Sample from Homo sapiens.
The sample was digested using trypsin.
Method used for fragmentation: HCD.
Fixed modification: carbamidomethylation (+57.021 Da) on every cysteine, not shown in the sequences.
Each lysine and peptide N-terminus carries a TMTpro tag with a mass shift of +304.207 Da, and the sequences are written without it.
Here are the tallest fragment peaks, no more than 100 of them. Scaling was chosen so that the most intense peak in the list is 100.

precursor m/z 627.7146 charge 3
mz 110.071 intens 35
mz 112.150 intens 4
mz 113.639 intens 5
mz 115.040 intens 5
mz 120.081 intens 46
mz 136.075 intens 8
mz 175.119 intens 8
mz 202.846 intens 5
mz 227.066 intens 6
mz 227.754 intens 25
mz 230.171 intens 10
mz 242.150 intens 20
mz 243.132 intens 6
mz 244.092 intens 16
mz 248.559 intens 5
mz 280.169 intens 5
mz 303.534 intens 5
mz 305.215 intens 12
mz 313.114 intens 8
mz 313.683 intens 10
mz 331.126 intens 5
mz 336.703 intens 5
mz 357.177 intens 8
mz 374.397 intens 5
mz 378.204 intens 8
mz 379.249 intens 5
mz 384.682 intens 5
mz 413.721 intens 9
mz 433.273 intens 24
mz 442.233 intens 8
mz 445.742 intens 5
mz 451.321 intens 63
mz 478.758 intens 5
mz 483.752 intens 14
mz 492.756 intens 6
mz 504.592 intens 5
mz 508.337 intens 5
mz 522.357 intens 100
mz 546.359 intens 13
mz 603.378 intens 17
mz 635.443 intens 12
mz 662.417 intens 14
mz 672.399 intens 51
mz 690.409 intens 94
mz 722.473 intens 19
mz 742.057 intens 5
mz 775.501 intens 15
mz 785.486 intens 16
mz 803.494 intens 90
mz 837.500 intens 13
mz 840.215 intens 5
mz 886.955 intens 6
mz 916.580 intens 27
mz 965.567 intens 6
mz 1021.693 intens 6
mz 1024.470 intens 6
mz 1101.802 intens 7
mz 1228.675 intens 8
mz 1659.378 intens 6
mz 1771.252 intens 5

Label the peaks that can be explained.
242.150 -> internal LQ, 244.092 -> internal QD, 305.215 -> tag ion, 313.114 -> internal QDS-H2O, 331.126 -> internal QDS, 357.177 -> internal LQD, 433.273 -> b1, 451.321 -> y1, 522.357 -> y2, 546.359 -> b2, 603.378 -> b3, 635.443 -> y3, 662.417 -> a4, 672.399 -> b4-H2O, 690.409 -> b4, 722.473 -> y4, 775.501 -> a5, 785.486 -> b5-H2O, 803.494 -> b5, 837.500 -> y5, 916.580 -> b6, 965.567 -> y6, 1228.675 -> b9-H2O

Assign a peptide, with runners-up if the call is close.
QLGSILQDSLAK
Assignment confidence: confident

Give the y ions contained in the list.
y1, y2, y3, y4, y5 and y6.